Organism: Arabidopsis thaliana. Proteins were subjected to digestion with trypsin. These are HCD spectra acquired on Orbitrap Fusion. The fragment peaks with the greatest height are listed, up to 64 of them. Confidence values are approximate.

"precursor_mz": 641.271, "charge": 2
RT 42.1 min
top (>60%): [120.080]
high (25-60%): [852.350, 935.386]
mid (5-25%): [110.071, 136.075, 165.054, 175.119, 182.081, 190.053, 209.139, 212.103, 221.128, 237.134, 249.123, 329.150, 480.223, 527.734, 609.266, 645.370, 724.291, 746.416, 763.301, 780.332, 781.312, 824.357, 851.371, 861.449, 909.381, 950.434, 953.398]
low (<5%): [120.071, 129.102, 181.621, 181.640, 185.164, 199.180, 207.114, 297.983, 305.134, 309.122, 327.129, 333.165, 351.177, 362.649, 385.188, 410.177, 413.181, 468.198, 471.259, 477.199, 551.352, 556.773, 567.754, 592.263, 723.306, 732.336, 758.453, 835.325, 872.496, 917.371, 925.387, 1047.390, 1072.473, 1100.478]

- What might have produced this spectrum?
  HVNEEDGATFY
Reliability: 99%

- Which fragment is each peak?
  182.08	y1
329.15	y2
237.13	b2
351.18	b3
480.22	b4
609.27	b5
305.13	b5²⁺
724.29	b6
362.65	b6²⁺
781.31	b7
852.35	b8
953.40	b9
477.20	b9²⁺
1100.48	b10
333.17	b3-H2O
763.30	b7-H2O
835.33	b8-NH3
935.39	b9-H2O
468.20	b9-H2O²⁺
209.14	a2
824.36	a8
1072.47	a10
221.13	internal TF-CO
249.12	internal TF
110.07	imm(H)
120.08	imm(F)
136.08	imm(Y)

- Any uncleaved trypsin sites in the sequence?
  Zero.

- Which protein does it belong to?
  Uncharacterized protein (AXX17_At3g56830, A0A178VJL9), residues 176 to 186 (not unique: other genes encoding it, 3).

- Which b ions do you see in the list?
  b2, b3, b4, b5, b6, b7, b8, b9 and b10.

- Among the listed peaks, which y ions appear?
  y1 and y2.